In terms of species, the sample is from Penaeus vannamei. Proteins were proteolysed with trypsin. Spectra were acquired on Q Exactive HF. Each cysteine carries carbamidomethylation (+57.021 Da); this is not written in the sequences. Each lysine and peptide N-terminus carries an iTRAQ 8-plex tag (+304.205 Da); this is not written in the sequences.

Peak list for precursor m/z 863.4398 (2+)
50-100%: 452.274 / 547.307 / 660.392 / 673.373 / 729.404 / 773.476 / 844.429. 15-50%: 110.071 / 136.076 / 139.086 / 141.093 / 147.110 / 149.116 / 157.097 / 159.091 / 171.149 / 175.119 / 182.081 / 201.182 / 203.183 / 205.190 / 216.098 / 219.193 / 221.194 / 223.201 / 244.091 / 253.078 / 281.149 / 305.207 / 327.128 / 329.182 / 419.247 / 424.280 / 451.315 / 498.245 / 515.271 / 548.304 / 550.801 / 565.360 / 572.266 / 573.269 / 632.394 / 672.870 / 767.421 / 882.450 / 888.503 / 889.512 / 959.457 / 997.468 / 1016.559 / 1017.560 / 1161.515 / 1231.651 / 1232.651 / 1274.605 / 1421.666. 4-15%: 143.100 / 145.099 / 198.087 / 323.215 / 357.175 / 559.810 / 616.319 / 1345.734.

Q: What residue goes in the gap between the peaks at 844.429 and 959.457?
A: They sit 115.028 apart, and that matches asparagine (N) with deamidation (residue mass 115.027).

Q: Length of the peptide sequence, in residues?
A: A total of 12 residues.

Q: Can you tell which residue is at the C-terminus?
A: Residue: arginine (R).

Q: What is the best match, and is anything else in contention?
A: FLSDN[+0.9840]DITPGWR - confident

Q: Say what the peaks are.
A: [(175.119, "y1"), (515.271, "y4"), (616.319, "y5"), (729.404, "y6"), (844.429, "y7"), (959.457, "y8"), (1161.515, "y10"), (1274.605, "y11"), (565.360, "b2"), (767.421, "b4"), (882.450, "b5"), (997.468, "b6"), (498.245, "y4-17"), (159.091, "immonium W")]